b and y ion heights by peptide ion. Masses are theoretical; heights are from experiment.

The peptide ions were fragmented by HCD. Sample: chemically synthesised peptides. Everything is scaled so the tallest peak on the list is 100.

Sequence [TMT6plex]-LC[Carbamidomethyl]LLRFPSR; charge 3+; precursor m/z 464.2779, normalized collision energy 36
* 175.119 -> 75 y1,
* 180.106 -> 9 y3(2+),
* 253.640 -> 5 y4(2+),
* 262.151 -> 7 y2,
* 331.690 -> 4 y5(2+),
* 343.254 -> 25 b1,
* 359.204 -> 66 y3,
* 388.232 -> 3 y6(2+),
* 443.281 -> 67 b5(2+),
* 444.774 -> 7 y7(2+),
* 503.285 -> 100 b2,
* 506.272 -> 69 y4,
* 516.815 -> 27 b6(2+),
* 524.790 -> 22 y8(2+),
* 565.341 -> 6 b7(2+),
* 608.857 -> 45 b8(2+),
* 616.369 -> 77 b3,
* 729.453 -> 20 b4

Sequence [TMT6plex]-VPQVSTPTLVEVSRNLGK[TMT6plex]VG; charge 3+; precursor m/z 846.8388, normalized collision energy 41
* 329.239 -> 100 b1,
* 532.366 -> 6 y3,
* 554.350 -> 13 b3,
* 579.861 -> 9 y9(2+),
* 589.387 -> 11 y4,
* 653.418 -> 8 b4,
* 702.471 -> 7 y5,
* 740.450 -> 7 b5,
* 750.459 -> 5 y12(2+),
* 800.983 -> 4 y13(2+),
* 816.514 -> 10 y6,
* 841.498 -> 13 b6,
* 849.509 -> 20 y14(2+),
* 900.033 -> 6 y15(2+),
* 943.549 -> 12 y16(2+),
* 993.083 -> 9 y17(2+),
* 1105.639 -> 26 y19(2+),
* 1158.716 -> 4 y9,
* 1287.758 -> 6 y10,
* 1386.827 -> 6 y11,
* 1698.011 -> 13 y14

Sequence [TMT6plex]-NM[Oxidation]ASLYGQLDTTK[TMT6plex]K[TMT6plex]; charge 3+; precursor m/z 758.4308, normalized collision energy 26
* 344.213 -> 7 b1,
* 367.270 -> 4 y2(2+),
* 376.276 -> 14 y1,
* 417.794 -> 6 y3(2+),
* 468.318 -> 100 y4(2+),
* 491.249 -> 4 b2,
* 525.832 -> 8 y5(2+),
* 562.286 -> 4 b3,
* 582.374 -> 7 y6(2+),
* 646.403 -> 3 y7(2+),
* 649.318 -> 3 b4,
* 674.914 -> 11 y8(2+),
* 733.534 -> 4 y2,
* 756.445 -> 10 y9(2+),
* 762.402 -> 11 b5,
* 812.987 -> 9 y10(2+),
* 834.581 -> 5 y3,
* 856.503 -> 12 y11(2+),
* 892.022 -> 10 y12(2+),
* 925.465 -> 7 b6,
* 935.629 -> 6 y4,
* 949.508 -> 9 b13(2+),
* 965.540 -> 5 y13(2+),
* 982.487 -> 4 b7,
* 1050.656 -> 9 y5,
* 1110.545 -> 4 b8,
* 1163.740 -> 3 y6,
* 1223.629 -> 2 b9,
* 1338.656 -> 19 b10,
* 1348.820 -> 3 y8

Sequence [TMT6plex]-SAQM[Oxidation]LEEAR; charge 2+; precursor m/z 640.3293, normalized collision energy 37
* 175.119 -> 56 y1,
* 246.156 -> 100 y2,
* 317.202 -> 20 b1,
* 375.199 -> 25 y3,
* 388.239 -> 20 b2,
* 504.241 -> 6 y4,
* 516.298 -> 34 b3,
* 617.325 -> 11 y5,
* 663.333 -> 14 b4,
* 776.417 -> 7 b5,
* 905.460 -> 5 b6,
* 1034.503 -> 11 b7,
* 1105.540 -> 5 b8

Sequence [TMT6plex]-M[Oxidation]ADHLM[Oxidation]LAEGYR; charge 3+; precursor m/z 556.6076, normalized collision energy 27
* 175.119 -> 13 y1,
* 350.668 -> 100 b4(2+),
* 395.204 -> 26 y3,
* 407.210 -> 48 b5(2+),
* 428.205 -> 4 y7(2+),
* 480.728 -> 74 b6(2+),
* 484.747 -> 22 y8(2+),
* 524.246 -> 26 y4,
* 537.270 -> 26 b7(2+),
* 553.277 -> 17 y9(2+),
* 563.270 -> 22 b3,
* 572.788 -> 13 b8(2+),
* 595.283 -> 52 y5,
* 637.310 -> 13 b9(2+),
* 665.820 -> 9 b10(2+),
* 700.329 -> 35 b4,
* 708.367 -> 57 y6,
* 855.403 -> 39 y7,
* 968.487 -> 9 y8

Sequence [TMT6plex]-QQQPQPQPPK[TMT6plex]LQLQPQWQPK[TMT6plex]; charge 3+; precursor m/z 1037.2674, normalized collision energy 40
* 358.229 -> 34 b1,
* 376.276 -> 32 y1,
* 473.328 -> 100 y2,
* 486.287 -> 39 b2,
* 601.387 -> 7 y3,
* 614.346 -> 67 b3,
* 711.399 -> 5 b4,
* 787.466 -> 11 y4,
* 808.470 -> 6 b10(2+),
* 839.457 -> 32 b5,
* 865.012 -> 4 b11(2+),
* 915.525 -> 4 y5,
* 929.041 -> 7 b12(2+),
* 936.510 -> 2 b6,
* 975.090 -> 1 y12(2+),
* 985.583 -> 5 b13(2+),
* 1012.578 -> 24 y6,
* 1023.617 -> 7 y13(2+),
* 1049.612 -> 3 b14(2+),
* 1064.569 -> 19 b7,
* 1136.172 -> 1 y15(2+),
* 1140.636 -> 2 y7,
* 1253.720 -> 2 y8,
* 1381.779 -> 1 y9

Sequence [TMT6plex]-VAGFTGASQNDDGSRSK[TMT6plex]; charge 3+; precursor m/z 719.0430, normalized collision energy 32
* 310.208 -> 2 y3(2+),
* 329.239 -> 50 b1,
* 353.724 -> 1 y4(2+),
* 376.276 -> 16 y1,
* 382.235 -> 100 y5(2+),
* 400.276 -> 26 b2,
* 439.748 -> 33 y6(2+),
* 457.297 -> 28 b3,
* 463.308 -> 36 y2,
* 497.262 -> 2 y7(2+),
* 554.283 -> 2 y8(2+),
* 604.366 -> 24 b4,
* 618.312 -> 2 y9(2+),
* 619.409 -> 1 y3,
* 661.829 -> 4 y10(2+),
* 697.347 -> 3 y11(2+),
* 705.413 -> 16 b5,
* 706.441 -> 5 y4,
* 725.858 -> 5 y12(2+),
* 762.435 -> 29 b6,
* 763.462 -> 37 y5,
* 776.382 -> 7 y13(2+),
* 833.472 -> 18 b7,
* 846.911 -> 2 b15(2+),
* 849.916 -> 3 y14(2+),
* 878.489 -> 14 y6,
* 913.945 -> 14 y16(2+),
* 920.504 -> 9 b8,
* 993.516 -> 4 y7,
* 1048.562 -> 3 b9,
* 1107.559 -> 6 y8,
* 1162.605 -> 2 b10,
* 1235.618 -> 4 y9,
* 1277.632 -> 8 b11,
* 1322.650 -> 9 y10,
* 1392.659 -> 8 b12,
* 1393.687 -> 10 y11,
* 1450.708 -> 8 y12,
* 1551.756 -> 6 y13,
* 1698.824 -> 1 y14,
* 1755.846 -> 1 y15,
* 1826.883 -> 3 y16

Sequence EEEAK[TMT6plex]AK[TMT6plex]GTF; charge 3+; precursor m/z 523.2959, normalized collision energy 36
* 166.086 -> 51 y1,
* 259.092 -> 22 b2,
* 267.134 -> 10 y2,
* 324.155 -> 3 y3,
* 388.135 -> 4 b3,
* 555.358 -> 60 y6(2+),
* 590.876 -> 74 y7(2+),
* 622.866 -> 38 b7(2+),
* 651.377 -> 15 b8(2+),
* 655.398 -> 100 y8(2+),
* 681.413 -> 45 y4,
* 701.901 -> 4 b9(2+),
* 719.919 -> 13 y9(2+),
* 752.450 -> 83 y5,
* 816.430 -> 3 b5

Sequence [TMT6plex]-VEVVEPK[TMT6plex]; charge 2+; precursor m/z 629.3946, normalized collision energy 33
* 329.239 -> 31 b1,
* 376.276 -> 9 y1,
* 458.281 -> 41 b2,
* 473.328 -> 100 y2,
* 557.350 -> 29 b3,
* 602.371 -> 20 y3,
* 656.418 -> 28 b4,
* 701.440 -> 18 y4,
* 785.461 -> 42 b5,
* 800.508 -> 10 y5,
* 929.551 -> 14 y6

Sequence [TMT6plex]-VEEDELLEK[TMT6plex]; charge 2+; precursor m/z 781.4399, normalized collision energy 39
* 329.239 -> 67 b1,
* 376.276 -> 100 y1,
* 458.281 -> 52 b2,
* 505.318 -> 57 y2,
* 587.324 -> 27 b3,
* 618.402 -> 45 y3,
* 702.351 -> 89 b4,
* 731.486 -> 29 y4,
* 831.393 -> 78 b5,
* 860.529 -> 31 y5,
* 944.477 -> 51 b6,
* 975.556 -> 12 y6,
* 1057.562 -> 27 b7,
* 1104.599 -> 8 y7,
* 1186.604 -> 15 b8,
* 1233.641 -> 15 y8

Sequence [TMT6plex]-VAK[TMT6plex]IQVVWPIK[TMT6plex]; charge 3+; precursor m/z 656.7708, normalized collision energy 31
* 293.710 -> 9 y3(2+),
* 329.239 -> 5 b1,
* 376.276 -> 14 y1,
* 379.270 -> 5 b3(2+),
* 386.750 -> 7 y4(2+),
* 400.276 -> 1 b2,
* 435.812 -> 10 b4(2+),
* 489.360 -> 5 y2,
* 499.842 -> 34 b5(2+),
* 549.376 -> 52 b6(2+),
* 586.413 -> 75 y3,
* 598.910 -> 100 b7(2+),
* 691.950 -> 55 b8(2+),
* 740.476 -> 1 b9(2+),
* 772.492 -> 34 y4,
* 785.018 -> 2 y9(2+),
* 797.018 -> 3 b10(2+),
* 820.537 -> 7 y10(2+),
* 871.560 -> 12 y5,
* 970.629 -> 6 y6,
* 998.676 -> 2 b5,
* 1097.745 -> 3 b6,
* 1196.813 -> 6 b7,
* 1382.892 -> 3 b8

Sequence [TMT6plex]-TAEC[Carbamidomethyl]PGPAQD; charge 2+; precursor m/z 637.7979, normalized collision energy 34
* 134.045 -> 4 y1,
* 262.103 -> 28 y2,
* 331.218 -> 5 b1,
* 402.255 -> 9 b2,
* 430.193 -> 25 y4,
* 531.298 -> 38 b3,
* 584.267 -> 24 y6,
* 691.328 -> 89 b4,
* 788.381 -> 5 b5,
* 845.402 -> 100 b6,
* 1013.492 -> 24 b8